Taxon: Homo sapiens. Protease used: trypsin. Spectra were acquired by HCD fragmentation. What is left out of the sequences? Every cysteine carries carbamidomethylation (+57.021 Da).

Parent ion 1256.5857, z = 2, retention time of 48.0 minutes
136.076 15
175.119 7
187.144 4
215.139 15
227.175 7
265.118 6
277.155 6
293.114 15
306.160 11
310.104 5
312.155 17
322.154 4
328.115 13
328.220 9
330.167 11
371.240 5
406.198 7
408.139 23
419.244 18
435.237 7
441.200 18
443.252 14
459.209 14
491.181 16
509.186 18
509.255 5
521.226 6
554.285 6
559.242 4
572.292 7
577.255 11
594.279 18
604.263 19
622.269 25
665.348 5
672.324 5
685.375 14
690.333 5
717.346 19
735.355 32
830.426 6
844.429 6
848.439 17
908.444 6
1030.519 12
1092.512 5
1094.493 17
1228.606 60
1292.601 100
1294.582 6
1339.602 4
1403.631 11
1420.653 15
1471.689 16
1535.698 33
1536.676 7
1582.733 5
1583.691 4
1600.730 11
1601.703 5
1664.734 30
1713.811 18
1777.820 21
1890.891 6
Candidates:
- YEDTLLLEDQPTGENEM(+15.99)VIMR, more likely than not
- YEDTLLLEDQPTGENEMVIM(+15.99)R, less likely
Neutral mass: 2511.157 Da
Labelled peaks (first sequence):
| m/z | ion |
|---|---|
| 136.076 | imm. Y |
| 175.119 | y1+ |
| 187.144 | int TL-CO |
| 215.139 | int TL |
| 227.175 | int LL |
| 265.118 | a2+ |
| 293.114 | b2+ |
| 306.160 | y2+ |
| 312.155 | int DTL-H2O |
| 330.167 | int DTL |
| 408.139 | b3+ |
| 419.244 | y3+ |
| 443.252 | int DTLL |
| 459.209 | int EDTL |
| 491.181 | b4-H2O+ |
| 509.186 | b4+ |
| 594.279 | a5+ |
| 604.263 | b5-H2O+ |
| 622.269 | b5+ |
| 665.348 | y5+ |
| 717.346 | b6-H2O+ |
| 735.355 | b6+ |
| 830.426 | b7-H2O+ |
| 848.439 | b7+ |
| 908.444 | y7+ |
| 1092.512 | b9+ |
| 1094.493 | y9+ |
| 1228.606 | y11-CH4SO+ |
| 1292.601 | y11+ |
| 1403.631 | y12-NH3+ |
| 1420.653 | y12+ |
| 1471.689 | y13-CH4SO+ |
| 1535.698 | y13+ |
| 1600.730 | y14-CH4SO+ |
| 1664.734 | y14+ |
| 1713.811 | y15-CH4SO+ |
| 1777.820 | y15+ |
| 1890.891 | y16+ |